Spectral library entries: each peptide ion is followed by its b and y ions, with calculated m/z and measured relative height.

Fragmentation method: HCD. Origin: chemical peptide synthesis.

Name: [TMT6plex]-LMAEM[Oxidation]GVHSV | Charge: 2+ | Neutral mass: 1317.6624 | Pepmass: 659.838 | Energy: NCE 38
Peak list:
118.086,1 y_1+
205.118,11 y_2+
342.177,100 y_3+
343.254,40 b_1+
387.676,1 y_7++
441.246,2 y_4+
474.295,36 b_2+
498.267,6 y_5+
545.332,43 b_3+
557.783,31 b_8++
601.299,14 b_9++
645.302,2 y_6+
674.374,80 b_4+
821.410,19 b_5+
878.431,76 b_6+
977.500,59 b_7+
$$$$

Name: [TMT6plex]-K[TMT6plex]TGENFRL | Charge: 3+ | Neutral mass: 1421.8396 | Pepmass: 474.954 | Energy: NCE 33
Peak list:
294.218,11 b_1++
344.742,11 b_2++
373.252,11 b_3++
437.774,56 b_4++
494.795,100 b_5++
549.314,11 y_4+
568.329,56 b_6++
836.426,11 y_7+
$$$$

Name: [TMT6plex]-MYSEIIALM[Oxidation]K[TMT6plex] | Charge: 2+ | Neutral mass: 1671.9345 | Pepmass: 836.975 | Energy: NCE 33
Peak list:
361.211,100 b_1+
376.276,68 y_1+
523.311,24 y_2+
524.274,44 b_2+
611.306,24 b_3+
636.395,17 y_3+
707.432,32 y_4+
740.349,77 b_4+
820.516,25 y_5+
853.433,73 b_5+
933.600,8 y_6+
966.517,48 b_6+
1037.554,40 b_7+
1062.643,4 y_7+
1149.675,7 y_8+
1150.638,26 b_8+
1297.673,4 b_9+
1312.738,8 y_9+
$$$$

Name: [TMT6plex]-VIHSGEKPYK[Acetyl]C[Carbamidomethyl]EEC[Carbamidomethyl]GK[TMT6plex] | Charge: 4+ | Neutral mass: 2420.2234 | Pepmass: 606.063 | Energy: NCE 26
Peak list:
297.168,30 y_3++
376.276,13 y_1+
426.210,3 y_5++
433.297,92 y_2+
470.936,19 b_10+++
490.790,59 b_7++
506.225,5 y_6++
524.280,9 b_11+++
567.294,16 b_12+++
593.328,100 y_3+
610.308,29 b_13+++
620.848,35 b_9++
663.652,9 b_14+++
705.901,71 b_10++
721.336,9 y_9++
722.370,28 y_4+
785.916,22 b_11++
850.437,25 b_12++
851.413,19 y_5+
914.959,15 b_13++
1011.444,5 y_6+
$$$$

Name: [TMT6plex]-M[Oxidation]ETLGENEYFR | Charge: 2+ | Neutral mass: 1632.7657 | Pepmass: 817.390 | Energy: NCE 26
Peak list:
175.119,100 y_1+
377.206,40 b_1+
485.251,72 y_3+
506.248,39 b_2+
607.296,34 b_3+
614.293,25 y_4+
720.380,20 b_4+
728.336,73 y_5+
906.444,36 b_6+
914.400,68 y_7+
1027.484,50 y_8+
1128.532,73 y_9+
1149.530,47 b_8+
1257.575,65 y_10+
1312.593,30 b_9+
$$$$